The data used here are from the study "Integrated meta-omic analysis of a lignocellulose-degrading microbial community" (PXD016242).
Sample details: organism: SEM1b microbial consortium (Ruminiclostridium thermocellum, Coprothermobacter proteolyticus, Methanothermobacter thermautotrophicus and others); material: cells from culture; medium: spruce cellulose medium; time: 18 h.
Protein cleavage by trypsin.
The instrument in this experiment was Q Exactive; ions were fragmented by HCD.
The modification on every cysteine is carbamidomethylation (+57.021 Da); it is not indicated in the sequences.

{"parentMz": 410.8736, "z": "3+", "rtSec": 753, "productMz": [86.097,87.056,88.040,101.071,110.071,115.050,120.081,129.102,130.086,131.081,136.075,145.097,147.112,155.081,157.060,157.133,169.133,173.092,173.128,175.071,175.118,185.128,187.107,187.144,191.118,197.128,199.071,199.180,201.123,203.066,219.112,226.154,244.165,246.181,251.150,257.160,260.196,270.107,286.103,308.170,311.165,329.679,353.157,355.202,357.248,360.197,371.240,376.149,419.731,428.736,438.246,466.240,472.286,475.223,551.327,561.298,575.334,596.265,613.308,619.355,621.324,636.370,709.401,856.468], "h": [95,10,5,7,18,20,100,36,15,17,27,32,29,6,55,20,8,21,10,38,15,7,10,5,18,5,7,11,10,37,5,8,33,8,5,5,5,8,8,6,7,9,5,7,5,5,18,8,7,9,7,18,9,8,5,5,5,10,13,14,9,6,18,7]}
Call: SDTAFGTGHLPK
Est. probability: 99%
Alternatives: none in contention
Modifications: none; Formula: C54H83N15O18; Monoisotopic mass: 1229.6041 Da; Error: -4.1 ppm; Explained intensity: 58%; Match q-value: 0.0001; Source protein: Serine--tRNA ligase (serS, B5Y8D8); Residues: 202-213; Observed mass: 1229.599 Da
Peak annotations:
  120.081 F immonium
  86.097 L/I immonium
  175.071 a2
  203.066 b2
  129.102 y1-H2O
  244.165 y2
  145.097 int TA-CO
  147.112 y1
  173.092 int TA
  110.071 H immonium
  191.118 int AF-CO
  709.401 y7
  130.086 y1-NH3
  428.736 y8 2+
  226.154 y2-H2O
  286.103 b3-H2O
  856.468 y8
  419.731 y8-H2O 2+
  355.202 y7 2+
  308.170 int GHL
  155.081 int TA-H2O
  551.327 y5
  357.248 y3
  219.112 int AF
  353.157 int GTGH
  88.040 D immonium
  251.150 int HL